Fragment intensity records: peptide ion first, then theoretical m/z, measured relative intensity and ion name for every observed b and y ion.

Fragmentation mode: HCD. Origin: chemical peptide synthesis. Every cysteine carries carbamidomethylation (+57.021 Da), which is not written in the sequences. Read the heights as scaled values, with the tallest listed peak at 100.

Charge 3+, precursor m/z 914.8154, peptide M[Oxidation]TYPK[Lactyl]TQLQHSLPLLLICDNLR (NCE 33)
175.119,100 <y1> / 249.090,91 <b2> / 288.203,26 <y2> / 402.246,23 <y3> / 412.154,43 <b3>
1563.868,28 <y13>

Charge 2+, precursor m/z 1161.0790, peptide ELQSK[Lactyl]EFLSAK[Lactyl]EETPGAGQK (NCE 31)
147.113,7 <y1> / 243.134,7 <b2> / 275.171,3 <y2> / 332.193,17 <y3> / 371.193,17 <b3>
403.230,5 <y4> / 460.251,3 <y5> / 557.304,100 <y6> / 658.352,23 <y7> / 787.383,17 <b6>
787.394,17 <y8> / 916.437,22 <y9> / 931.457,5 <b15²⁺> / 934.452,11 <b7> / 1047.536,8 <b8>
1116.553,23 <y10> / 1134.568,4 <b9> / 1187.590,23 <y11> / 1205.605,1 <b10> / 1274.622,36 <y12>
1387.706,17 <y13> / 1405.721,2 <b11> / 1534.764,5 <b12> / 1534.775,5 <y14> / 1663.806,7 <b13>
1663.817,7 <y15> / 1950.965,2 <y17>

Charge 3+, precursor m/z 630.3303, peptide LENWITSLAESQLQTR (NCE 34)
175.119,69 <y1> / 243.134,26 <b2> / 276.167,23 <y2> / 357.177,19 <b3> / 404.225,44 <y3>
517.309,61 <y4> / 543.256,26 <b4> / 645.368,32 <y5> / 732.400,100 <y6> / 844.420,14 <b7>
861.442,87 <y7> / 932.480,71 <y8> / 957.504,9 <b8> / 1233.643,12 <y11>

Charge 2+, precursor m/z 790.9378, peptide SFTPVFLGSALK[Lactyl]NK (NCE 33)
147.113,12 <y1> / 235.108,55 <b2> / 261.156,25 <y2> / 336.155,22 <b3> / 461.272,28 <y3>
574.356,16 <y4> / 623.364,13 <y11²⁺> / 645.393,9 <y5> / 673.888,7 <y12²⁺> / 732.425,21 <y6>
789.446,98 <y7> / 902.531,48 <y8> / 1049.599,100 <y9> / 1148.667,18 <y10> / 1245.720,69 <y11>
1346.768,7 <y12>

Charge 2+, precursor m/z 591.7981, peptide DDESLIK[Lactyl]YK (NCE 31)
147.113,29 <y1> / 231.061,98 <b2> / 310.176,57 <y2> / 360.104,31 <b3> / 368.734,2 <y5²⁺>
412.250,1 <y6²⁺> / 447.136,17 <b4> / 476.771,1 <y7²⁺> / 510.292,100 <y3> / 534.285,1 <y8²⁺>
560.220,6 <b5> / 623.376,88 <y4> / 673.304,2 <b6> / 736.460,38 <y5> / 823.492,68 <y6>
873.420,1 <b7> / 952.535,22 <y7> / 1036.483,1 <b8> / 1067.562,1 <y8>